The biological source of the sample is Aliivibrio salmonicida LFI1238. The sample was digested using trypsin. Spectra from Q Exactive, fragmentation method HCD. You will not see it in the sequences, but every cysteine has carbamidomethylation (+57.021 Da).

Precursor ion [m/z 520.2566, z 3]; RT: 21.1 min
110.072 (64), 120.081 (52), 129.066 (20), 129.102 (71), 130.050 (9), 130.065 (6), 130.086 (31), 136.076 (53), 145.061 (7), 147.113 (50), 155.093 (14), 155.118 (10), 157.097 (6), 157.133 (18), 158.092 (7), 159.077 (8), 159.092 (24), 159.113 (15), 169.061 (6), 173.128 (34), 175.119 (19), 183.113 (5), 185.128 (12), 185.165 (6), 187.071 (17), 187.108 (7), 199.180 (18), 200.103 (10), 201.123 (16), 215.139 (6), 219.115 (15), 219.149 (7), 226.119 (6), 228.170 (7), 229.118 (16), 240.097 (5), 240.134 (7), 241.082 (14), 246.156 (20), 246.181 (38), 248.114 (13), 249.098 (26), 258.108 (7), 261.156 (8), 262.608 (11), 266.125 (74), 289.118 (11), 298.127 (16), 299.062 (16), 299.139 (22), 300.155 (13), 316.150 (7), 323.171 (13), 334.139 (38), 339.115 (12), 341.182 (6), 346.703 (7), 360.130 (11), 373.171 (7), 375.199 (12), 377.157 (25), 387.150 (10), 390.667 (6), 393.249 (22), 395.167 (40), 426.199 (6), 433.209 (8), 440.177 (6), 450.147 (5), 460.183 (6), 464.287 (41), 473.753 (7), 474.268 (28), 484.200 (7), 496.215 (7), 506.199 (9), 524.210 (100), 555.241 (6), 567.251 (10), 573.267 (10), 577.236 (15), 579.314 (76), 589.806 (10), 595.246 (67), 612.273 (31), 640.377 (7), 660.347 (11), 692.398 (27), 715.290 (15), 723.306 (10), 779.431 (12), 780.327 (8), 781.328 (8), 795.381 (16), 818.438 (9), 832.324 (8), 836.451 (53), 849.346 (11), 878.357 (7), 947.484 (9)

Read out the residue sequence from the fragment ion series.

Precursor record: m/z 520.2566 | charge 3+ | neutral mass 1557.748 Da.

y series, C-terminal end first, starting from the mass of water plus a proton (19.018):
y1 147.113: +128.095 = K
y2 246.181: +99.068 = V
y3 393.249: +147.068 = F
y4 464.287: +71.038 = A
y5 579.314: +115.027 = D
y6 692.398: +113.084 = L/I
y7 779.431: +87.033 = S
y8 836.451: +57.020 = G
Beyond the last y ion, up to the whole peptide (MH+): 722.30 = an unread stretch

In the b series, reading runs from the N-terminus and begins at a proton (1.007):
b2 266.125: +265.118 = a gap that may be H + Q (this step gives no order)
b3 395.167: +129.042 = E
b4 524.210: +129.043 = E
b5 595.246: +71.036 = A
b6 723.306: +128.060 = Q
b7 780.327: +57.021 = G

From these steps alone: [gap 265.118]EEAQGSLDAFVK. Read L as L or I.

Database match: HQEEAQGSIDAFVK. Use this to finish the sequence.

265.118: HQ, 265.117 by calculation
Its calculated mass is 1557.742 Da, and the precursor gives 1557.748.

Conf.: very high
Fragment assignments:
524.210: b4
579.314: y5
266.125: b2
129.102: y1-H2O
595.246: b5
110.072: immonium H
836.451: y8
120.081: immonium F
147.113: y1
464.287: y4
395.167: b3
334.139: DAF internal
246.181: y2
173.128: SI-CO internal
130.086: y1-NH3
692.398: y6
249.098: b2-NH3
377.157: b3-H2O
393.249: y3
187.071: DA internal
229.118: ID internal
201.123: SI internal
298.127: b5 2+
219.115: AF internal
577.236: b5-H2O
300.155: IDA internal
248.114: b2-H2O
779.431: y7
289.118: b5-H2O 2+
262.608: b4 2+
849.346: b8-H2O
567.251: a5
200.103: AQ internal
723.306: b6
387.150: QEE internal
947.484: y9-NH3
506.199: b4-H2O
818.438: y8-H2O
781.328: b7 iso1
159.077: DA-CO internal
780.327: b7
433.209: DAFV internal
316.150: SID internal
258.108: QE internal
496.215: a4
346.703: y6 2+
145.061: GS internal
373.171: GSID internal
473.753: y9-H2O 2+
228.170: y2-H2O
390.667: b7 2+
183.113: SI-H2O internal
240.097: QE-H2O internal